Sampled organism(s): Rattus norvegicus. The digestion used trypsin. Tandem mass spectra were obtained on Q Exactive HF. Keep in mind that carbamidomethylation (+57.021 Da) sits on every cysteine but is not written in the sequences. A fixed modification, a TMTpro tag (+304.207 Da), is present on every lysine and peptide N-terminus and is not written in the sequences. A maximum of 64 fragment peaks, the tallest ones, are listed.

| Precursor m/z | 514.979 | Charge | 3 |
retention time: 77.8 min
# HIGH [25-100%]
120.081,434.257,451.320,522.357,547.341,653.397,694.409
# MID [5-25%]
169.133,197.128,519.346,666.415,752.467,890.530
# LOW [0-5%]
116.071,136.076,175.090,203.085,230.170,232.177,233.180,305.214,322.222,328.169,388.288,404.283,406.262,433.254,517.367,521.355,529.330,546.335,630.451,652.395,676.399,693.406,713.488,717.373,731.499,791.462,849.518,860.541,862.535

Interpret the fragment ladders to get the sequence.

Neutral precursor mass: 1541.915 Da, from m/z 514.979 at charge 3+.

The y-ion series, read from the C-terminus, with a start of 19.018 (water plus a proton):
y1 451.320: +432.302 = K(+304.21)
y2 522.357: +71.037 = A
y3 653.397: +131.040 = M
y4 752.467: +99.070 = V
y5 849.518: +97.051 = P
From the last y ion up to MH+: 693.40 = an unassigned stretch

b-ion series, N-terminus onward, starting at 1.007 (a proton):
b1 434.257: +433.250 = E with the terminal +304.21
b2 547.341: +113.084 = L/I
b3 694.409: +147.068 = F
b4 791.462: +97.053 = P
b5 890.530: +99.068 = V
MH+ minus water minus the last b ion: 634.38 = an unassigned stretch

Matched to EIFPVMAK, 1541.914 Da calc. The ladders do not distinguish L from I.

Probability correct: 99%
Explained peaks:
* 120.08 = Imm-F
* 169.13 = int. PV-CO
* 175.09 = int. MA-CO
* 197.13 = int. PV
* 203.09 = int. MA
* 305.21 = cleaved tag
* 328.17 = int. PVM
* 406.26 = a1+
* 434.26 = b1+
* 451.32 = y1+
* 519.35 = a2+
* 522.36 = y2+
* 529.33 = b2-H2O+
* 547.34 = b2+
* 653.40 = y3+
* 666.42 = a3+
* 676.40 = b3-H2O+
* 694.41 = b3+
* 752.47 = y4+
* 791.46 = b4+
* 849.52 = y5+
* 862.54 = a5+
* 890.53 = b5+